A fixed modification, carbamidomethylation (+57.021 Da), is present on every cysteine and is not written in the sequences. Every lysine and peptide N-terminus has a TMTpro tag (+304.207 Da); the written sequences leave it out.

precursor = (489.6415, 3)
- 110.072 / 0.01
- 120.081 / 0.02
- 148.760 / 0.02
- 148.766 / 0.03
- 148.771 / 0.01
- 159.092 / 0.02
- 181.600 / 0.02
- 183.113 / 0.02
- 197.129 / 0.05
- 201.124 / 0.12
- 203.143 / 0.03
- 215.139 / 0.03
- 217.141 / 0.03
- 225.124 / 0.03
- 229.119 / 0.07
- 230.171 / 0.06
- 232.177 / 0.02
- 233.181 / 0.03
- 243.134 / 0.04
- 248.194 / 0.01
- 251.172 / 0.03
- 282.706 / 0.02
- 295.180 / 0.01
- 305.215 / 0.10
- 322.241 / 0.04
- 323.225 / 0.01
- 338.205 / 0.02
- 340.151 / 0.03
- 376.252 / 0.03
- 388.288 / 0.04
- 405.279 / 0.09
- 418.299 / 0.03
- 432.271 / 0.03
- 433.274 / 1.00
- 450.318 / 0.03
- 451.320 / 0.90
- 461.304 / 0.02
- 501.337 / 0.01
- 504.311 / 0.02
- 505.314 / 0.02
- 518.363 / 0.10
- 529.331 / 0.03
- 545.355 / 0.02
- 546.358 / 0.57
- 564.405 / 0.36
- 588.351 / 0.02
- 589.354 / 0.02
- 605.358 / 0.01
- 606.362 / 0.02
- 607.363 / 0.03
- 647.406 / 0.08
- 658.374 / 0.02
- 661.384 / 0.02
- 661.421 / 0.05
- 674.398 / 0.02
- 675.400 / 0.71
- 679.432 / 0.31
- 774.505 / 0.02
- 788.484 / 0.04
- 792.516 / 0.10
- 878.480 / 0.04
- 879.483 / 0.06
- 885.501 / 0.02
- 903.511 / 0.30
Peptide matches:
#1 QIELDLK	85%
#2 QLEIDIK	15%
The sequence fits with Ile and with Leu.
Mods: only the fixed ones
Calculated mass: 1465.9001 Da
Precursor error: +1.7 ppm
Explained intensity: 83%
Order not shown by the fragments: none
Ions assigned for the leading candidate: y(1) +K at 451.32, y(2) +L at 564.41, y(2)++ at 282.71, y(3) +D at 679.43, y(4) +L at 792.52, b(1) +Q at 433.27, b(2) +I at 546.36, b(3) +E at 675.40, b(4) +L at 788.48, b(5) +D at 903.51, y(3)-H2O at 661.42, y(4)-H2O at 774.51, b(2)-NH3 at 529.33, b(3)-NH3 at 658.37, b(5)-H2O at 885.50, a(1) at 405.28, a(2) at 518.36, a(3) at 647.41, internal-LD-CO at 201.12, internal-IE-CO at 215.14, internal-IE-H2O at 225.12, internal-LD at 229.12, internal-IE at 243.13, cleaved tag at 305.22

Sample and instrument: Species of origin: Mus musculus. The sample: multiplex: pooled TMTpro-16plex channels of mixed experimental conditions. Protease used: trypsin. Mass spectrometer: Orbitrap Eclipse. Fragmentation method: HCD.